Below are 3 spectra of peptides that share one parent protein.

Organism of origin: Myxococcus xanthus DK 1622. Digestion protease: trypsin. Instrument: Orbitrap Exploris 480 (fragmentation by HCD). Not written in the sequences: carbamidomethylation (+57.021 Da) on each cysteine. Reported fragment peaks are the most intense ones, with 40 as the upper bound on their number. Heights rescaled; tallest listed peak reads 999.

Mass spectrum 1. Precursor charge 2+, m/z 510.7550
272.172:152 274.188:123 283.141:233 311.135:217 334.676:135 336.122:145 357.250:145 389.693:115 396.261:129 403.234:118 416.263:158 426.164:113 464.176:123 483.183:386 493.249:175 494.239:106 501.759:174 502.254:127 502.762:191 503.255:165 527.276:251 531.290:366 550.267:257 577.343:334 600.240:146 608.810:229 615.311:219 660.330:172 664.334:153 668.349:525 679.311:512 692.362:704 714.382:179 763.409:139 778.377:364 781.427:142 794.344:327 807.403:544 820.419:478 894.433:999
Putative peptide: EAGADGYIPK (confidence 99%)
Annotation:
b4-H2O: 311.14
internal-DGY: 336.12
y3: 357.25
b5-H2O: 426.16
b6-H2O: 483.18
y5: 577.34
y6: 692.36
y7: 763.41
y8: 820.42

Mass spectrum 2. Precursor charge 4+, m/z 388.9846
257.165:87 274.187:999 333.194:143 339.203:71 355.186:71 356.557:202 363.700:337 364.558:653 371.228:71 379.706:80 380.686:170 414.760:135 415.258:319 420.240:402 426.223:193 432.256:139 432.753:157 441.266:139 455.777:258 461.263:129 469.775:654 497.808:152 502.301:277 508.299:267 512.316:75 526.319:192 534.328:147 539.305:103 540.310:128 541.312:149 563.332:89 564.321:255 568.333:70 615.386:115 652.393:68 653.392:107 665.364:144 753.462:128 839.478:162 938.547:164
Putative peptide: KQTRPDLVLLDVR (confidence 99%)
Annotation:
b2: 257.17
y2: 274.19
b6-NH3(2+): 355.19
b6(2+): 363.70
b7(2+): 420.24
b8-NH3(2+): 461.26
b8(2+): 469.78
y4: 502.30
b9(2+): 526.32
y5: 615.39
b7: 839.48
b8: 938.55

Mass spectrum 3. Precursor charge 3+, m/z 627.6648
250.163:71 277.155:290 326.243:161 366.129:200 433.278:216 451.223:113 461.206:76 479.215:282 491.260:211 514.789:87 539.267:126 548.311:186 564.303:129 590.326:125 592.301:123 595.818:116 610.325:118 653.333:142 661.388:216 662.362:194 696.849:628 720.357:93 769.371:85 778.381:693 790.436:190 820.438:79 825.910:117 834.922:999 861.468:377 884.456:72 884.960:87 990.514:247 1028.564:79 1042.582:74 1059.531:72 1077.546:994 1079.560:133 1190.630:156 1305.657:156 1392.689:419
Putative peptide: LVLYSDISEAELDGKTK (confidence 99%)
Annotation:
internal-LY: 277.16
b3: 326.24
internal-YSD: 366.13
y4: 433.28
internal-LYSD: 479.22
y11(2+): 595.82
y12(2+): 653.33
y6: 661.39
y13(2+): 696.85
y14-H2O(2+): 769.37
y14(2+): 778.38
y7: 790.44
y15-H2O(2+): 825.91
y15(2+): 834.92
y8: 861.47
y16(2+): 884.46
y16(2+) 13C: 884.96
y9: 990.51
y10-H2O: 1059.53
y10: 1077.55
y11: 1190.63
y12: 1305.66
y13: 1392.69

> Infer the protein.
Response regulator FrzZ (frzZ, Q1D4V4).

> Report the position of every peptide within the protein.
LVLYSDISEAELDGKTK (77-93), KQTRPDLVLLDVR (210-222), EAGADGYIPK (263-272).

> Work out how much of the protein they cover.
14% of the sequence (40 out of 290 residues).